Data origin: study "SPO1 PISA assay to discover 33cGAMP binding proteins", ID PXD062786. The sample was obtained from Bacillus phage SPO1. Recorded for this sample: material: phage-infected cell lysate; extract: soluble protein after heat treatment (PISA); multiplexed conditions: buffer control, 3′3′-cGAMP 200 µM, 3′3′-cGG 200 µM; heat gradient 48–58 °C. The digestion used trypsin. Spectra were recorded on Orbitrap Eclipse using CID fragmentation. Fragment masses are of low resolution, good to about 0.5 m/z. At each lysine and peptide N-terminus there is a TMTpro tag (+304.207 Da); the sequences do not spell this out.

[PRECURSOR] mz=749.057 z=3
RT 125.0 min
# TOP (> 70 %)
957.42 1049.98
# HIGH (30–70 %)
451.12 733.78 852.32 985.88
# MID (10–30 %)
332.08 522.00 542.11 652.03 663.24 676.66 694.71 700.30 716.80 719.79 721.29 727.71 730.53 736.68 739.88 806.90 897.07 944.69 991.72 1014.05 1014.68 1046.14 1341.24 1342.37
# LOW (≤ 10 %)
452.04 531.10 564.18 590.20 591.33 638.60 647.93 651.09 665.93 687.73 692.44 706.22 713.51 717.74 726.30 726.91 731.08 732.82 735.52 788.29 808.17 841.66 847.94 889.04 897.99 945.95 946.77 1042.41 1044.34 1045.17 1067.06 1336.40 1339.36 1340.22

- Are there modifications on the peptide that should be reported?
  Yes, the peptide has oxidation on M9.

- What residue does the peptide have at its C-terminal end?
  Glutamine, written Q.

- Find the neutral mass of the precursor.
  In daltons, 2244.149, from (m/z − 1.00728) × 3.

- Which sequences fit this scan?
  YALPNSEVM(+15.99)IHQPLGGAQ
ID confidence: high

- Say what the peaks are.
  332.08 [y4+], 542.11 [y6+], 663.24 [b9++], 719.79 [b10++], 852.32 [b12++], 957.42 [b14++], 985.88 [b15++], 1014.68 [b16++], 1049.98 [b17++], 739.88 [y14-H2O++], 788.29 [b11++ or y15-H2O++]

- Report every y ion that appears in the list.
  y4 and y6.

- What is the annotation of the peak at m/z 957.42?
  The peak at m/z 957.42 belongs to b14++, i.e. the first 14 residues (YALPNSEVMIHQPL), charge 2+.

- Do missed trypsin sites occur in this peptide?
  None were missed.

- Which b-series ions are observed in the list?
  b9, b10, b12, b14, b15, b16 and b17.